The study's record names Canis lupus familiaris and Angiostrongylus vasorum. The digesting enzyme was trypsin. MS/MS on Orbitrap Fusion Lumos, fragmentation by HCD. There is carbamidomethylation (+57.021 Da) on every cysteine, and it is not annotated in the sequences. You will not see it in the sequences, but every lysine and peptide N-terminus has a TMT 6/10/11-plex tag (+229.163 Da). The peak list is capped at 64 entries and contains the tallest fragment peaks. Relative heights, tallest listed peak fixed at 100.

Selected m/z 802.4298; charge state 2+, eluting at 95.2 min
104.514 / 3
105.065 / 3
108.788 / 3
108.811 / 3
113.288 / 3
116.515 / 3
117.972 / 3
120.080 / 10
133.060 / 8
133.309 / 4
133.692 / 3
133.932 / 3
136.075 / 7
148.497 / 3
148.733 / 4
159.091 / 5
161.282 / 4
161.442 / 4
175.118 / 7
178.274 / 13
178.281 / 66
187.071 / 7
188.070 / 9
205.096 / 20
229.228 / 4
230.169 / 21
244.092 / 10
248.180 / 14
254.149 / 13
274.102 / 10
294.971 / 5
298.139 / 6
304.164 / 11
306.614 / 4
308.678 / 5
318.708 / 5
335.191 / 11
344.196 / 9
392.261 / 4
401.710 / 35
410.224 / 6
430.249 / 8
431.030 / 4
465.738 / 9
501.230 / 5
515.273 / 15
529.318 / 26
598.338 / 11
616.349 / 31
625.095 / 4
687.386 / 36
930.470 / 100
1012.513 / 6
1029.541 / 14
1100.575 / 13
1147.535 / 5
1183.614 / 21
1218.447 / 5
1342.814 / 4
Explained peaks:
| m/z | ion |
|---|---|
| 159.091 | W immonium |
| 187.071 | internal-AD |
| 205.096 | y1 |
| 230.169 | intact tag |
| 244.092 | internal-DQ |
| 274.102 | internal-SAD |
| 304.164 | y2 |
| 430.249 | b2 |
| 529.318 | b3 |
| 598.338 | b4-18 |
| 616.349 | b4 |
| 687.386 | b5 |
| 930.470 | b7 |
| 1012.513 | b8-17 |
| 1029.541 | b8 |
| 1100.575 | b9 |
| 1183.614 | b10-18 |
Peptide call: AEVSADQVATVVW (very high, 99%)
Modifications: only the fixed ones
Share of listed intensity explained: 51%
Bonds covered: 9 of 12
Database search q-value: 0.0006
Protein: Apolipoprotein A-IV (APOA4, E2RE76)
Location: 20-32
Observed mass: 1602.845 Da
Order not shown by the fragments: A1-E2, D6-Q7, T10-V11